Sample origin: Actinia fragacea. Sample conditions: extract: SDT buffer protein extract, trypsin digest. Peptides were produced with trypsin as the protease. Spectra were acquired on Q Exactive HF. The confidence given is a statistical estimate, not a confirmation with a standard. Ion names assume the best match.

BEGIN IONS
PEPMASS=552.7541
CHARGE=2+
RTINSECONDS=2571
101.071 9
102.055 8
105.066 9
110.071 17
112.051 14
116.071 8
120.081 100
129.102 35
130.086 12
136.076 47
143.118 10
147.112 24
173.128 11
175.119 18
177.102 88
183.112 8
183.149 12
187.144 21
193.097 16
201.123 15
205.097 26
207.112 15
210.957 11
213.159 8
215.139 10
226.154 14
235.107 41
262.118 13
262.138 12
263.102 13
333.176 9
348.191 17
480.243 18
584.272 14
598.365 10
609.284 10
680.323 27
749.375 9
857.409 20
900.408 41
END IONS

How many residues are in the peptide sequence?
A total of 10 residues.

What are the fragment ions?
  102.055 imm(E)
  120.081 imm(F)
  129.102 y1-H2O
  130.086 y1-NH3
  136.076 imm(Y)
  147.112 y1
  177.102 a2
  205.097 b2
  207.112 internal YA-CO
  235.107 internal YA
  262.118 b3
  262.138 y2
  333.176 y3
  480.243 y4
  609.284 y5
  680.323 y6
  900.408 y8

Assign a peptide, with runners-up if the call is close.
GFGYAEFADK
Estimated probability: 99%

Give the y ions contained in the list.
y1, y2, y3, y4, y5, y6 and y8.

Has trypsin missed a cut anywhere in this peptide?
It has none.

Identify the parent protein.
Eukaryotic translation initiation factor 4B-like isoform X1 (LOC116299322, A0A6P8I5I8, Actinia tenebrosa), residues 141 to 150.

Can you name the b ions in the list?
b2 and b3.